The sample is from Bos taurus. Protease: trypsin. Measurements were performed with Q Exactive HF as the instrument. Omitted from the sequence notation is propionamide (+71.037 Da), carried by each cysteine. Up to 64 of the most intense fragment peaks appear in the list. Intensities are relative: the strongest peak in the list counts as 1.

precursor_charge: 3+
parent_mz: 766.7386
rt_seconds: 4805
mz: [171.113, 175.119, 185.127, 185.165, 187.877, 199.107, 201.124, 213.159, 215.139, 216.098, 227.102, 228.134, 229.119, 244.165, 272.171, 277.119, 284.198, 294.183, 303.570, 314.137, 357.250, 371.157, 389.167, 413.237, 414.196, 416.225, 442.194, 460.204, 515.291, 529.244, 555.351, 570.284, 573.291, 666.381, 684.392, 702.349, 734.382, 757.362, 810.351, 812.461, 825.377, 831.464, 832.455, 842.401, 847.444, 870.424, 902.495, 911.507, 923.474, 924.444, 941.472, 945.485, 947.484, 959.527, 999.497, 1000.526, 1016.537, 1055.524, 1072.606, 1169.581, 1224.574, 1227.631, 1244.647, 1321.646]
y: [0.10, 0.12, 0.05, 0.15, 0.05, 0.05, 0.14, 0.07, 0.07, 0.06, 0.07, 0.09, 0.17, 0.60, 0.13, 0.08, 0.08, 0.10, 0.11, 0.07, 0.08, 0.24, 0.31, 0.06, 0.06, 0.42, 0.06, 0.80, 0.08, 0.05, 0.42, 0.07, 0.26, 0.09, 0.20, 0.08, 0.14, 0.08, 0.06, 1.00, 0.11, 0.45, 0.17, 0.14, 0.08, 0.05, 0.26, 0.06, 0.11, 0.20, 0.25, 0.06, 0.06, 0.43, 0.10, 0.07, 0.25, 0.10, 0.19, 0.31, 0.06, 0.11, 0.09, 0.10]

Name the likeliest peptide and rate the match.
LGLESGNGGGVIDLNAFEPTLPK
Est. probability: 0.99

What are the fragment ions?
b2 = 171.11, y2 = 244.17, b3 = 284.20, y3 = 357.25, b4 = 413.24, int(DLNA) = 414.20, y5 = 555.35, y6-H2O = 666.38, y6 = 684.39, b10-NH3 = 825.38, y7 = 831.46, b10 = 842.40, y8 = 902.50, b11-NH3 = 924.44, b11 = 941.47, y9 = 1016.54, b13 = 1169.58, y11-NH3 = 1227.63, y11 = 1244.65

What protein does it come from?
Oxaloacetate tautomerase FAHD2B, mitochondrial (FAHD2B, Q2KIB0), residues 42 to 64; it is shared, with other genes numbering 1.

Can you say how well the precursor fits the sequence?
m/z (calc) = 766.7374; error = +1.6 ppm.

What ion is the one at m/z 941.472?
m/z 941.472 is assigned as b11, that is, the first 11 residues (LGLESGNGGGV), charge 1+.

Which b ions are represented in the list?
b2, b3, b4, b10, b11 and b13.